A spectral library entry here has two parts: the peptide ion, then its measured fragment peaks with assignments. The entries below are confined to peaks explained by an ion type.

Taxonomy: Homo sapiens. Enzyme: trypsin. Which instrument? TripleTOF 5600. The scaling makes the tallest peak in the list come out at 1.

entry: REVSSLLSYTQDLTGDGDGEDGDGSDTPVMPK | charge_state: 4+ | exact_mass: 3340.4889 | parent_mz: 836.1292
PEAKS
86.095;0.16(imm L/I) 136.073;0.23(imm Y) 147.110;0.09(y_1) 197.129;0.13(int PV) 201.125;0.09(int SL)
226.156;0.08(y_2-H2O) 230.114;0.13(int TQ) 244.092;0.08(int QD) 244.165;0.96(y_2) 288.084;0.08(int DGD)
345.102;0.08(int GDGD) 375.207;0.44(y_3) 385.216;0.09(b_3) 427.740;0.11(b_8-H2O^2+) 458.227;0.09(int TQDL)
472.259;0.10(b_4) 541.272;0.16(b_5-H2O) 559.281;0.24(b_5) 571.336;0.51(y_5) 672.376;1.00(b_6)
681.334;0.12(b_12-H2O^2+) 690.345;0.09(b_12^2+) 757.457;0.25(a_7) 785.454;0.74(b_7) 787.411;0.31(y_7)
854.466;0.37(b_8-H2O) 872.493;0.72(b_8) 874.422;0.17(y_8) 931.438;0.17(y_9) 1007.557;0.25(a_9)
1035.537;0.30(b_9) 1046.480;0.12(y_10) 1103.514;0.14(y_11) 1136.605;0.23(b_10) 1218.524;0.20(y_12)
1264.671;0.12(b_11) 1379.679;0.25(b_12)
END
Confidence in the match: confident